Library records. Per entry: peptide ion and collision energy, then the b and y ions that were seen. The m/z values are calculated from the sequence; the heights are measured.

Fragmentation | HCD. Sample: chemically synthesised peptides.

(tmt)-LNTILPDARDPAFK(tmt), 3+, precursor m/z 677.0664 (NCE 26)
343.254 : 2 b1
517.303 : 100 y7^2+
612.369 : 1 b9^2+
623.343 : 1 y9^2+
669.883 : 9 b10^2+
691.434 : 5 y4
784.513 : 2 b5
843.972 : 1 y13^2+
996.593 : 11 b7

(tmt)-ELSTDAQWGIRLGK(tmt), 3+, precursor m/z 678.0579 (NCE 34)
359.213 : 33 b1
433.297 : 17 y2
546.381 : 17 y3
629.385 : 100 y9^2+
775.404 : 50 b5
780.938 : 17 y12^2+
837.480 : 17 y13^2+

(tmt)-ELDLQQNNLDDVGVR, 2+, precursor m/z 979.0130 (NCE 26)
175.119 : 20 y1
274.187 : 2 y2
331.209 : 17 y3
359.213 : 26 b1
430.277 : 100 y4
472.297 : 18 b2
545.304 : 63 y5
587.324 : 90 b3
660.331 : 7 y6
700.408 : 21 b4
773.415 : 4 y7
799.910 : 2 y14^2+
828.466 : 23 b5
887.458 : 7 y8
956.525 : 19 b6
1001.501 : 12 y9
1070.568 : 9 b7
1129.560 : 13 y10
1184.611 : 5 b8
1257.618 : 14 y11
1297.695 : 6 b9
1370.702 : 50 y12
1412.722 : 34 b10
1485.729 : 12 y13
1527.749 : 43 b11
1598.813 : 10 y14
1626.817 : 7 b12
1782.907 : 5 b14

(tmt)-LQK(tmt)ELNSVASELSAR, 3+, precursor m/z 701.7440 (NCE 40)
175.119 : 86 y1
246.156 : 10 y2
333.188 : 16 y3
343.254 : 48 b1
414.789 : 19 b3^2+
446.272 : 58 y4
471.313 : 29 b2
479.310 : 88 b4^2+
535.852 : 37 b5^2+
575.315 : 11 y5
592.874 : 86 b6^2+
636.390 : 100 b7^2+
662.347 : 30 y6
685.924 : 57 b8^2+
721.443 : 58 b9^2+
733.384 : 70 y7
764.959 : 37 b10^2+
816.960 : 16 y13^2+
828.571 : 3 b3
829.480 : 43 b11^2+
832.452 : 26 y8
880.989 : 29 y14^2+
886.022 : 7 b12^2+
919.484 : 45 y9
957.613 : 9 b4
965.057 : 26 b14^2+
1033.527 : 55 y10
1070.697 : 5 b5
1146.611 : 42 y11
1184.740 : 6 b6
1271.772 : 4 b7
1275.654 : 27 y12
1632.912 : 3 y13

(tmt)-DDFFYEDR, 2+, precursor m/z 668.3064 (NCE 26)
175.119 : 98 y1
290.146 : 89 y2
345.197 : 18 b1
419.188 : 3 y3
460.224 : 73 b2
582.252 : 2 y4
607.292 : 15 b3
729.320 : 6 y5
754.361 : 32 b4
876.389 : 60 y6
917.424 : 27 b5
991.416 : 21 y7
1046.467 : 81 b6
1161.494 : 100 b7

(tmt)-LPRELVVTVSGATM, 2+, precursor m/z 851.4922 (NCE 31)
150.058 : 9 y1
251.106 : 36 y2
343.254 : 33 b1
379.165 : 3 y4
466.197 : 5 y5
518.839 : 11 b7^2+
569.363 : 19 b8^2+
618.898 : 29 b9^2+
662.414 : 31 b10^2+
690.924 : 58 b11^2+
726.443 : 100 b12^2+
776.967 : 60 b13^2+
937.603 : 7 b6
1036.672 : 10 b7
1236.788 : 8 b9
1359.730 : 8 y13
1380.841 : 5 b11
1451.878 : 6 b12

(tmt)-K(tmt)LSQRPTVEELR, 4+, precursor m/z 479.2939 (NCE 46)
175.119 : 100 y1
288.203 : 96 y2
294.218 : 23 b1^2+
350.760 : 21 b2^2+
357.906 : 3 b5^3+
394.276 : 29 b3^2+
417.246 : 21 y3
422.232 : 1 y7^2+
423.940 : 6 b7^3+
456.962 : 3 b8^3+
458.305 : 28 b4^2+
499.977 : 8 b9^3+
536.356 : 4 b5^2+
542.991 : 2 b10^3+
546.288 : 24 y4
564.312 : 1 y9^2+
584.882 : 3 b6^2+
587.428 : 5 b1
607.828 : 2 y10^2+
635.406 : 4 b7^2+
645.357 : 23 y5
664.370 : 3 y11^2+
684.940 : 2 b8^2+
700.512 : 1 b2
746.404 : 20 y6
749.461 : 5 b9^2+
787.544 : 2 b3
843.457 : 45 y7
915.603 : 3 b4

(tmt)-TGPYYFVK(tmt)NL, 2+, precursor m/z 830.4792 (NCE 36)
331.218 : 100 b1
388.239 : 84 b2
603.403 : 98 y3
648.355 : 51 b4
702.471 : 56 y4
707.910 : 69 b8^2+
764.932 : 56 b9^2+
811.419 : 68 b5
849.540 : 58 y5
958.487 : 70 b6
1012.603 : 33 y6
1057.556 : 48 b7
1175.666 : 11 y7
1272.719 : 26 y8
1329.740 : 46 y9

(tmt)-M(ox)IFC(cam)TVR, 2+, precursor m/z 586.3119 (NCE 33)
175.119 : 100 y1
274.187 : 13 y2
375.235 : 8 y3
377.206 : 14 b1
490.290 : 13 b2
535.266 : 6 y4
637.358 : 17 b3
682.334 : 21 y5
795.418 : 28 y6
797.389 : 13 b4
898.436 : 14 b5
997.505 : 6 b6

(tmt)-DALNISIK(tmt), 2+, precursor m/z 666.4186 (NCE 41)
345.197 : 75 b1
376.276 : 66 y1
416.234 : 69 b2
489.360 : 24 y2
529.318 : 47 b3
576.392 : 54 y3
643.361 : 100 b4
689.476 : 17 y4
756.445 : 30 b5
803.519 : 18 y5
843.477 : 27 b6
916.603 : 8 y6
956.561 : 6 b7
987.640 : 9 y7

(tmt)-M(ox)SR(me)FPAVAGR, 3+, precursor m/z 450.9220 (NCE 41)
175.119 : 40 y1
232.140 : 8 y2
285.672 : 33 y6^2+
303.178 : 25 y3
317.681 : 3 b3^2+
359.206 : 6 y7^2+
377.206 : 4 b1
402.246 : 35 y4
444.264 : 49 y8^2+
464.238 : 2 b2
473.283 : 47 y5
475.260 : 3 b6^2+
487.780 : 37 y9^2+
560.313 : 2 b8^2+
570.336 : 100 y6
717.404 : 23 y7

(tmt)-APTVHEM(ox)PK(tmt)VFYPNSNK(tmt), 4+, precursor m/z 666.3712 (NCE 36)
301.207 : 17 b1
368.221 : 38 b5^2+
376.276 : 26 y1
394.727 : 30 y5^2+
432.742 : 55 b6^2+
476.258 : 4 y6^2+
489.279 : 17 b9^3+
490.319 : 19 y2
499.308 : 19 b3
506.260 : 26 b7^2+
522.302 : 28 b10^3+
571.325 : 30 b11^3+
577.351 : 43 y3
598.376 : 66 b4
625.680 : 23 b12^3+
689.036 : 2 y13^3+
691.394 : 36 y4
696.045 : 2 b14^3+
733.416 : 2 b9^2+
735.435 : 13 b5
777.956 : 4 y9^2+
782.950 : 6 b10^2+
788.093 : 2 y16^3+
788.446 : 100 y5
826.482 : 38 y10^2+
856.484 : 13 b11^2+
900.000 : 6 y11^2+
938.016 : 13 b12^2+
951.510 : 17 y6
964.521 : 4 y12^2+
1098.578 : 11 y7
1197.646 : 4 y8